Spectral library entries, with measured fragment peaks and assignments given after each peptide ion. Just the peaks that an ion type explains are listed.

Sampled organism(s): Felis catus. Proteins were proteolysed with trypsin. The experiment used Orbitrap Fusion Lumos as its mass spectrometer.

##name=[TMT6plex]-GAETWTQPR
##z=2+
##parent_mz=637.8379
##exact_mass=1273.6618
mz, intensity, assignment
159.091, 1887, Imm-W
175.118, 5940, y1+
230.169, 10000, whole tag
255.144, 8428, y2-NH3+
272.170, 3579, y2+
358.227, 1987, b2+
487.269, 3613, b3+
588.317, 6028, b4+
628.830, 2923, p-H2O++
629.324, 1934, p-NH3++
687.353, 1933, y5+
746.394, 3183, a5+
774.394, 5312, b5+
788.403, 3714, y6+
857.432, 3779, b6-H2O+
875.441, 5104, b6+
917.442, 2182, y7+
975.507, 1934, a7+
985.492, 1615, b7-H2O+
988.482, 1758, y8+
1003.499, 6320, b7+
Probability: 0.99